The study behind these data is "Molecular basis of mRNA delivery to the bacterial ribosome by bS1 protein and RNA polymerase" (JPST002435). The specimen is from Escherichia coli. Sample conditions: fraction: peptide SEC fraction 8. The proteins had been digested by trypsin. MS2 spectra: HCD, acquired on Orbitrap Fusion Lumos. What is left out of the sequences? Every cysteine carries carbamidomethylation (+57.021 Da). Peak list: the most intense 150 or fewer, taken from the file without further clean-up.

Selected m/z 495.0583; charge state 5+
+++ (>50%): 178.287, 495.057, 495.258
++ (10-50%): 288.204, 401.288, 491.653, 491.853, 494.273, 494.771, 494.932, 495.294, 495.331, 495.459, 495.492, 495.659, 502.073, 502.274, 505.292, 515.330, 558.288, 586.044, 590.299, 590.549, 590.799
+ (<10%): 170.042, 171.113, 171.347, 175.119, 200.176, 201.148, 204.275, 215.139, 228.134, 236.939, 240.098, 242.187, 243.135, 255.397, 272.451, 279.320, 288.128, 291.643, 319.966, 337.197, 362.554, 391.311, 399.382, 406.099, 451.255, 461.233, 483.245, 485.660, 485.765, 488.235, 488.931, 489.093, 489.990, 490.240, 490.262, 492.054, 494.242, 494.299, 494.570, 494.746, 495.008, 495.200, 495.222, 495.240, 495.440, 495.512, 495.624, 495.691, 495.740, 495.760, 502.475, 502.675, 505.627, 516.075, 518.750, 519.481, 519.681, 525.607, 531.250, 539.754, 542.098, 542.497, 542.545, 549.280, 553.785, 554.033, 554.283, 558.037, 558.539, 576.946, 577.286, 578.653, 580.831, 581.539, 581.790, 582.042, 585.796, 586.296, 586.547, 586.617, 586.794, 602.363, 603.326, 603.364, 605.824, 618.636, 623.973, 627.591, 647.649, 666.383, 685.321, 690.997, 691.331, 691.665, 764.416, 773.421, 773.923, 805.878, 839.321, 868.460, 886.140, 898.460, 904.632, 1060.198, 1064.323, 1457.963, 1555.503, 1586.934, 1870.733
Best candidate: IEQLREESHDIKEDFSNLIR (probable)
Formula: C106H171N31O37 | Monoisotopic mass: 2470.2452 Da | Bond coverage: 7 of 19 | Protein match: Chromosomal replication initiator protein DnaA (dnaA, Q8XBZ3) | Location: 444-463 | Precursor neutral mass: 2470.255 Da
Fragment matches:
y1 +R 175.119
y2 +I 288.204
y3 +L 401.288
y3++ 201.148
y4 +N 515.330
y5 +S 602.363
b2 +IE 243.135
b7 898.460
b15+++ 623.973
b17+++ +SN 690.997
a2 215.139
prec-NH3^5 491.653
prec^5 495.057
prec-NH3^5 isotope 491.853
prec-NH3^5 2nd isotope 492.054
y5 isotope 603.364
b17+++ isotope 691.331
b17+++ 2nd isotope 691.665